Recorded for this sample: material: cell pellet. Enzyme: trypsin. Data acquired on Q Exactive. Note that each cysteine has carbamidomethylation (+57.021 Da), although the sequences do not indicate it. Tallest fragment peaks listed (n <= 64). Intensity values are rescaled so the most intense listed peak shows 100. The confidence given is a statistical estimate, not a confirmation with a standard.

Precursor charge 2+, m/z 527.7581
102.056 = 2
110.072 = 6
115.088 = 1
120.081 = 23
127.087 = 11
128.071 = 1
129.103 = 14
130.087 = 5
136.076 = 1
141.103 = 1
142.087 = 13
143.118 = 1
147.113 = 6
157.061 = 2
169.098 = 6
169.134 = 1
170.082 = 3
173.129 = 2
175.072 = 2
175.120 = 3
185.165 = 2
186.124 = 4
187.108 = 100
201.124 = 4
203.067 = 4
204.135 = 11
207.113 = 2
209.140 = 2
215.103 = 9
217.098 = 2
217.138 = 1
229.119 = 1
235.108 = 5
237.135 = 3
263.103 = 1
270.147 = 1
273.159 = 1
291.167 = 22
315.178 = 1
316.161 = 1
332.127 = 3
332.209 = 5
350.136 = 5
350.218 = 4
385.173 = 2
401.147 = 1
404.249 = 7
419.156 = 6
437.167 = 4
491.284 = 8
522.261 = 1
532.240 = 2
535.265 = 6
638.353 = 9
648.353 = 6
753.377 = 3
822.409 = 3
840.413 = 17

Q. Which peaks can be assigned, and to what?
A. y1 +K (147.113), y2 +G (204.135), y3 +S (291.167), y4 +L (404.249), y5 +S (491.284), y6 +F (638.353), y7 +D (753.377), y8 +S (840.413), b2 +DV (215.103), y1-H2O (129.103), y1-NH3 (130.087), y2-H2O (186.124), y3-H2O (273.159), y8-H2O (822.409), a2 (187.108), int SL-CO (173.129), int SD-CO (175.072), int SL (201.124), int SD (203.067), int FS-CO (207.113), int FS-H2O (217.098), int FS (235.108), int DF (263.103), int SDF-H2O (332.127), int SDF (350.136), int SDFS (437.167), Imm-F (120.081)

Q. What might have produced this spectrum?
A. DVSDFSLSGK, probability 99%

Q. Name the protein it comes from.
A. Phosphoglucomutase (FUT82_03595, A0AAE6IRY7, Treponema phagedenis), residues 556 to 565 (other genes whose proteins hold it: 1).